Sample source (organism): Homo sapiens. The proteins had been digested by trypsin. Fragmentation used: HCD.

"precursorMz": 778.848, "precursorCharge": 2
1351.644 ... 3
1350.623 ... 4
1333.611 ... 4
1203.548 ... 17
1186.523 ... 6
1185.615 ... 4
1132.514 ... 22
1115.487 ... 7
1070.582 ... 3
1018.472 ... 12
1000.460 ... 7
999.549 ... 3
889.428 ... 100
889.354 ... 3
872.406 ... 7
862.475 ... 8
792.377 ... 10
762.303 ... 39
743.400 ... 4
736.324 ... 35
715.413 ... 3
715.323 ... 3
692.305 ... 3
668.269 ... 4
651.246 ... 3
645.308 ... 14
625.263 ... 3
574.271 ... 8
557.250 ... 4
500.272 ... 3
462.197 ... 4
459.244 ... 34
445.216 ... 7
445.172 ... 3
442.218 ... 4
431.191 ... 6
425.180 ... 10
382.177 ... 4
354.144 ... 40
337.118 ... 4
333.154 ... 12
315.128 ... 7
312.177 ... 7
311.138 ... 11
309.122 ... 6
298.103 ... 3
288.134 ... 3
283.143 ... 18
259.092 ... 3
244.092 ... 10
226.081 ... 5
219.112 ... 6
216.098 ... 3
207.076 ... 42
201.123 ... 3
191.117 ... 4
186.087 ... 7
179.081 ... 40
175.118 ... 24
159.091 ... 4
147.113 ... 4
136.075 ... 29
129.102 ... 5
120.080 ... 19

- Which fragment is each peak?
  - 175.118: y1
- 312.177: y2
- 459.244: y3
- 574.271: y4
- 645.308: y5
- 792.377: y6
- 889.428: y7
- 445.216: y7^2+
- 1018.472: y8
- 1132.514: y9
- 1203.548: y10
- 1350.623: y11
- 207.076: b1
- 354.144: b2
- 425.180: b3
- 668.269: b5
- 442.218: y3-NH3
- 557.250: y4-NH3
- 872.406: y7-NH3
- 1000.460: y8-H2O
- 1115.487: y9-NH3
- 1186.523: y10-NH3
- 179.081: a1
- 186.087: internal-AN
- 191.117: internal-FA-CO
- 216.098: internal-NE-CO
- 219.112: internal-FA
- 226.081: internal-NE-H2O
- 244.092: internal-NE
- 315.128: internal-ANE
- 333.154: internal-FAN
- 431.191: internal-PFAD
- 462.197: internal-FANE
- 715.323: internal-PFADFH
- 120.080: immonium F
- 136.075: immonium Y

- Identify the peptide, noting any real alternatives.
  1) [Carbamyl]-YFANEPFADFHR [99%]

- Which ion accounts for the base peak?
  The peak at m/z 889.428 is the ion y7, which here means the last 7 residues (PFADFHR), charge 1+.

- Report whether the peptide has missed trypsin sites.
  Missed cleavages: none.

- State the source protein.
  Sortilin-related receptor (SORL1, Q92673), residues 405 to 416.

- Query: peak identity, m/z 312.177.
  It is y2 at m/z 312.177: the last 2 residues (HR), charge 1+.